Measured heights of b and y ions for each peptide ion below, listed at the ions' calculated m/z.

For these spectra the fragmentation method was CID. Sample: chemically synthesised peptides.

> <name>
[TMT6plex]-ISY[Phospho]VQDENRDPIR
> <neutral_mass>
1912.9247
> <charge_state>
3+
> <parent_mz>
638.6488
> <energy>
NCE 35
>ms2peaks
> [343.25]=30 (b1)
> [385.26]=799 (y3)
> [450.24]=110 (y7^2+)
> [500.28]=20 (y4)
> [507.75]=20 (y8^2+)
> [621.32]=20 (y10^2+)
> [673.32]=20 (b3)
> [707.83]=60 (b9^2+)
> [765.35]=999 (b10^2+)
> [772.38]=30 (b4)
> [786.35]=30 (y12^2+)
> [813.87]=10 (b11^2+)
> [870.41]=150 (b12^2+)
> [900.44]=30 (b5)
> [1015.47]=130 (b6)
> [1144.51]=30 (b7)
END

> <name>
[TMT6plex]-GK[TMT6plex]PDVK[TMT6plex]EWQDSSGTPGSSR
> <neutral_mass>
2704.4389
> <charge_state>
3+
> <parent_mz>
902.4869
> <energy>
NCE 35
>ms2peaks
> [428.77]=155 (b4^2+)
> [503.26]=111 (y5)
> [604.30]=11 (y6)
> [644.45]=111 (b2)
> [656.93]=78 (b6^2+)
> [661.33]=22 (y7)
> [721.45]=233 (b7^2+)
> [748.36]=33 (y8)
> [814.49]=55 (b8^2+)
> [835.39]=633 (y9)
> [856.53]=411 (b4)
> [875.93]=100 (y14^2+)
> [878.52]=55 (b9^2+)
> [925.47]=588 (y15^2+)
> [936.04]=999 (b10^2+)
> [950.42]=55 (y10)
> [955.60]=22 (b5)
> [979.55]=44 (b11^2+)
> [1023.07]=33 (b12^2+)
> [1031.51]=122 (y17^2+)
> [1051.58]=22 (b13^2+)
> [1078.48]=44 (y11)
> [1102.10]=122 (b14^2+)
> [1179.14]=11 (b16^2+)
> [1210.13]=11 (y18^2+)
> [1222.65]=11 (b17^2+)
> [1264.56]=78 (y12)
> [1266.17]=211 (b18^2+)
> [1393.60]=22 (y13)
> [1849.92]=22 (y15)
END

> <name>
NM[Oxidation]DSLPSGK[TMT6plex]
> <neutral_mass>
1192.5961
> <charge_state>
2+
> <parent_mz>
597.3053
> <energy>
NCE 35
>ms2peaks
> [262.09]=30 (b2)
> [376.28]=20 (y1)
> [377.11]=40 (b3)
> [433.30]=30 (y2)
> [464.14]=50 (b4)
> [520.33]=20 (y3)
> [540.28]=10 (y8^2+)
> [577.23]=250 (b5)
> [617.38]=999 (y4)
> [730.47]=50 (y5)
> [761.31]=10 (b7)
> [817.50]=30 (y6)
> [818.33]=20 (b8)
> [932.53]=50 (y7)
END

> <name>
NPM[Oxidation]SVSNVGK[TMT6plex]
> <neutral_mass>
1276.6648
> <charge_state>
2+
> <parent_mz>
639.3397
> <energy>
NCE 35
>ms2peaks
> [212.10]=20 (b2)
> [359.14]=70 (b3)
> [367.22]=20 (y5^2+)
> [376.28]=230 (y1)
> [416.76]=30 (y6^2+)
> [433.30]=999 (y2)
> [446.17]=90 (b4)
> [460.27]=20 (y7^2+)
> [532.37]=270 (y3)
> [533.79]=240 (y8^2+)
> [545.24]=200 (b5)
> [582.32]=480 (y9^2+)
> [632.27]=70 (b6)
> [646.41]=190 (y4)
> [733.44]=749 (y5)
> [746.31]=90 (b7)
> [832.51]=150 (y6)
> [845.38]=420 (b8)
> [902.40]=100 (b9)
> [919.54]=220 (y7)
> [1066.58]=70 (y8)
END

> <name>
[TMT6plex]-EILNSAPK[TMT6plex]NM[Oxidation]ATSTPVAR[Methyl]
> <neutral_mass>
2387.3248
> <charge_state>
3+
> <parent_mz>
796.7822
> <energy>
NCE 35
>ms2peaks
> [260.17]=10 (y2)
> [279.17]=10 (y5^2+)
> [359.24]=509 (y3)
> [408.73]=20 (y8^2+)
> [456.29]=290 (y4)
> [472.30]=519 (b2)
> [539.27]=30 (y10^2+)
> [557.34]=170 (y5)
> [585.38]=500 (b3)
> [644.37]=300 (y6)
> [656.41]=639 (b8^2+)
> [699.42]=929 (b4)
> [713.43]=679 (b9^2+)
> [717.90]=10 (y11^2+)
> [745.42]=340 (y7)
> [766.43]=999 (y12^2+)
> [786.46]=579 (b5)
> [801.95]=10 (y13^2+)
> [816.46]=290 (y8)
> [822.46]=220 (b11^2+)
> [845.46]=190 (y14^2+)
> [857.49]=989 (b6)
> [872.99]=300 (b12^2+)
> [902.48]=480 (y15^2+)
> [916.50]=120 (b13^2+)
> [954.55]=70 (b7)
> [959.02]=619 (y16^2+)
> [963.49]=80 (y9)
> [967.03]=430 (b14^2+)
> [1015.55]=649 (b15^2+)
> [1065.09]=340 (b16^2+)
> [1077.54]=320 (y10)
> [1100.61]=619 (b17^2+)
> [1311.80]=20 (b8)
> [1425.85]=10 (b9)
> [1434.79]=20 (y11)
> [1531.85]=40 (y12)
END

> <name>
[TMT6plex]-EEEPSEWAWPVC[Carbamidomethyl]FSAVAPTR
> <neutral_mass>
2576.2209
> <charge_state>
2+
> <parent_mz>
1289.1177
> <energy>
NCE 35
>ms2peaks
> [373.22]=10 (y3)
> [444.26]=30 (y4)
> [488.26]=110 (b2)
> [543.32]=10 (y5)
> [614.36]=20 (y6)
> [617.30]=270 (b3)
> [701.39]=30 (y7)
> [714.35]=20 (b4)
> [801.38]=40 (b5)
> [848.46]=40 (y8)
> [930.43]=250 (b6)
> [1008.49]=90 (y9)
> [1107.56]=30 (y10)
> [1116.50]=210 (b7)
> [1187.54]=450 (b8)
> [1204.61]=999 (y11)
> [1373.62]=400 (b9)
> [1390.69]=330 (y12)
> [1461.73]=210 (y13)
> [1470.67]=10 (b10)
> [1569.74]=40 (b11)
> [1647.81]=210 (y14)
> [1729.77]=10 (b12)
> [1776.85]=30 (y15)
> [1863.88]=20 (y16)
> [1876.84]=10 (b13)
> [1960.94]=260 (y17)
> [1963.87]=20 (b14)
END

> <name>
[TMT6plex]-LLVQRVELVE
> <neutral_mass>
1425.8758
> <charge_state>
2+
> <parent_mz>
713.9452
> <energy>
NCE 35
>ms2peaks
> [247.13]=19 (y2)
> [343.25]=207 (b1)
> [420.29]=151 (b5^2+)
> [456.34]=207 (b2)
> [469.82]=57 (b6^2+)
> [534.34]=848 (b7^2+)
> [542.82]=19 (y9^2+)
> [555.41]=170 (b3)
> [590.88]=999 (b8^2+)
> [683.47]=113 (b4)
> [744.43]=38 (y6)
> [839.57]=19 (b5)
> [872.48]=57 (y7)
> [938.63]=38 (b6)
> [971.55]=94 (y8)
> [1067.68]=38 (b7)
> [1084.64]=113 (y9)
END

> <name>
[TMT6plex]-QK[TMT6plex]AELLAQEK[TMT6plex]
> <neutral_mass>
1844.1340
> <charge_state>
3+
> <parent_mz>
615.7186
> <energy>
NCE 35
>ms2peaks
> [317.19]=20 (y3^2+)
> [358.23]=90 (b1)
> [376.28]=370 (y1)
> [393.77]=70 (b3^2+)
> [458.29]=829 (b4^2+)
> [505.32]=350 (y2)
> [514.83]=999 (b5^2+)
> [530.32]=10 (y7^2+)
> [571.37]=929 (b6^2+)
> [606.89]=519 (b7^2+)
> [633.38]=360 (y3)
> [670.92]=310 (b8^2+)
> [704.41]=549 (y4)
> [715.49]=20 (b2)
> [735.44]=400 (b9^2+)
> [744.46]=180 (y9^2+)
> [817.50]=250 (y5)
> [915.57]=20 (b4)
> [930.58]=170 (y6)
> [1028.65]=50 (b5)
> [1059.62]=40 (y7)
> [1130.66]=20 (y8)
> [1141.73]=30 (b6)
> [1212.77]=40 (b7)
END

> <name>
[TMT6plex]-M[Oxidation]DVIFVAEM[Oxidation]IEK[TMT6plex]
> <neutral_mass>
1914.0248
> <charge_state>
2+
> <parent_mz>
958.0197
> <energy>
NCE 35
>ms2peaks
> [376.28]=120 (y1)
> [377.21]=30 (b1)
> [492.23]=120 (b2)
> [505.32]=70 (y2)
> [591.30]=90 (b3)
> [618.40]=40 (y3)
> [704.39]=130 (b4)
> [765.44]=60 (y4)
> [769.92]=10 (y11^2+)
> [851.45]=110 (b5)
> [894.48]=999 (y5)
> [950.52]=60 (b6)
> [965.52]=70 (y6)
> [1021.56]=50 (b7)
> [1064.59]=60 (y7)
> [1150.60]=60 (b8)
> [1211.65]=140 (y8)
> [1297.64]=20 (b9)
> [1324.74]=70 (y9)
> [1410.72]=30 (b10)
> [1423.81]=120 (y10)
> [1538.83]=30 (y11)
> [1539.76]=70 (b11)
END

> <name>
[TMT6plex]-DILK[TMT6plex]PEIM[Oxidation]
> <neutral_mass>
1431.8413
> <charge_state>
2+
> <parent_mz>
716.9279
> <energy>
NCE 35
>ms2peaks
> [279.14]=40 (y2)
> [345.20]=270 (b1)
> [431.75]=10 (y5^2+)
> [458.28]=110 (b2)
> [464.82]=270 (b4^2+)
> [488.29]=10 (y6^2+)
> [505.23]=210 (y4)
> [513.34]=30 (b5^2+)
> [571.37]=120 (b3)
> [577.86]=849 (b6^2+)
> [634.40]=999 (b7^2+)
> [862.49]=80 (y5)
> [928.62]=330 (b4)
> [975.57]=80 (y6)
> [1025.68]=40 (b5)
> [1088.66]=100 (y7)
> [1154.72]=20 (b6)
> [1267.80]=20 (b7)
END

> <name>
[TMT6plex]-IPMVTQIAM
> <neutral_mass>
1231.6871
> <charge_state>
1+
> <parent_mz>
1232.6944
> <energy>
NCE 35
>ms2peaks
> [343.25]=20 (b1)
> [563.29]=10 (y5)
> [571.35]=80 (b3)
> [670.42]=380 (b4)
> [771.46]=140 (b5)
> [890.45]=350 (y8)
> [899.52]=589 (b6)
> [1012.61]=999 (b7)
> [1083.64]=719 (b8)
END

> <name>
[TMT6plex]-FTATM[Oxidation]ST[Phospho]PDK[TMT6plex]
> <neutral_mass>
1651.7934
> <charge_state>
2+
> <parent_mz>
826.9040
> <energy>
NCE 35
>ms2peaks
> [376.28]=280 (y1)
> [377.24]=60 (b1)
> [478.29]=70 (b2)
> [549.32]=30 (b3)
> [588.36]=569 (y3)
> [638.79]=110 (y9^2+)
> [650.37]=30 (b4)
> [769.37]=999 (y4)
> [797.41]=50 (b5)
> [856.40]=10 (y5)
> [884.44]=20 (b6)
> [1065.45]=10 (b7)
> [1104.48]=20 (y7)
> [1162.51]=10 (b8)
> [1276.57]=30 (y9)
> [1277.53]=100 (b9)
END